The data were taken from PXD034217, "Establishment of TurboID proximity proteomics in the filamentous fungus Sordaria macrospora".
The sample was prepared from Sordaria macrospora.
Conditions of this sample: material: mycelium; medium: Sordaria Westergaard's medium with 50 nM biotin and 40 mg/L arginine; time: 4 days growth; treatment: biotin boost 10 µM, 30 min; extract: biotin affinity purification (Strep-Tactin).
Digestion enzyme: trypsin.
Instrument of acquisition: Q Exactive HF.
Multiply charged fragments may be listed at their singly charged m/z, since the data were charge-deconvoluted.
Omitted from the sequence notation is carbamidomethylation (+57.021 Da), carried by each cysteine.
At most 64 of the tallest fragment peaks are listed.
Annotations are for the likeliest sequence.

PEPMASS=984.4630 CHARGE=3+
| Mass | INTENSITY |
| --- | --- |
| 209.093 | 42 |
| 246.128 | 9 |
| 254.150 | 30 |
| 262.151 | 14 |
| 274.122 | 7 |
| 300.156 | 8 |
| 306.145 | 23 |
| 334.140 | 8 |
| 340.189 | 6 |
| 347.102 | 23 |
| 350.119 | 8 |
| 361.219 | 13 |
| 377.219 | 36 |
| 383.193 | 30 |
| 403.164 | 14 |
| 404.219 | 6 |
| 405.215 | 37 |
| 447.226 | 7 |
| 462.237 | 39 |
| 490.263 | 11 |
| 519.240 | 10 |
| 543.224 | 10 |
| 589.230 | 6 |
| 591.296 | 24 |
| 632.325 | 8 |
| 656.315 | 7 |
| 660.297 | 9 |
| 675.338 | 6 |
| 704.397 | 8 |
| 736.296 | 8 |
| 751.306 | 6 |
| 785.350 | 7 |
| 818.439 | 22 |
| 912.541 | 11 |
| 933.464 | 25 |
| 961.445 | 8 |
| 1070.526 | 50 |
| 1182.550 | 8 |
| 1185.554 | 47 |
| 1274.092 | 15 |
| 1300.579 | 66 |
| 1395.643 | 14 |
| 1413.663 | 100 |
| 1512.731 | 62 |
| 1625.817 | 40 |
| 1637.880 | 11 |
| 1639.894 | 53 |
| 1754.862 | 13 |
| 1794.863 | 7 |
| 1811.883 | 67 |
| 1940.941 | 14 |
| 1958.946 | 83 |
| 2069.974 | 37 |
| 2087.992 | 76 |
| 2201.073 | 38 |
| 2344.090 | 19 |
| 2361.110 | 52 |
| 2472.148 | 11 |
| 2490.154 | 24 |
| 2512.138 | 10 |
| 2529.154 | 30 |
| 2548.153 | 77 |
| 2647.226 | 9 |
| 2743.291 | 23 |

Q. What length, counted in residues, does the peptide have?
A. Peptide length = 26 residues.

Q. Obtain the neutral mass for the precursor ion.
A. A neutral mass of 2950.367 Da follows from (m/z − 1.00728) × 3.

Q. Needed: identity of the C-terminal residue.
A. Arginine, symbol R.

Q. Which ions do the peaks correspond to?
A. b2 = 209.093, internal CI-28 = 246.128, internal PVG = 254.150, y2 = 262.151, internal CI = 274.122, internal GEL = 300.156, b3 = 306.145, internal EFG = 334.140, internal GEC = 347.102, y3 = 361.219, a4 = 377.219, internal PVGE = 383.193, internal ECI = 403.164, b4 = 405.215, internal IEFG = 447.226, b5 = 462.237, y4 = 490.263, internal PVGEC = 543.224, y6 = 704.397, b7 = 751.306, y7 = 818.439, y8 = 933.464, y9 = 1070.526, y10 = 1185.554, y22^2 = 1274.092, y11 = 1300.579, y12-18 = 1395.643, y12 = 1413.663, y13 = 1512.731, y14 = 1625.817, y15 = 1754.862, y16-17 = 1794.863, y16 = 1811.883, y17-18 = 1940.941, y17 = 1958.946, y18-18 = 2069.974, y18 = 2087.992, y19 = 2201.073, y21-18 = 2472.148, y21 = 2490.154, y22-18 = 2529.154, y24 = 2743.291

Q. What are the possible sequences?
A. (-17.03)-QPPVGECIEFGELVLDDHDNLTEVSR (confidence 0.99)

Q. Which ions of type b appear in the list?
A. b2, b3, b4, b5 and b7.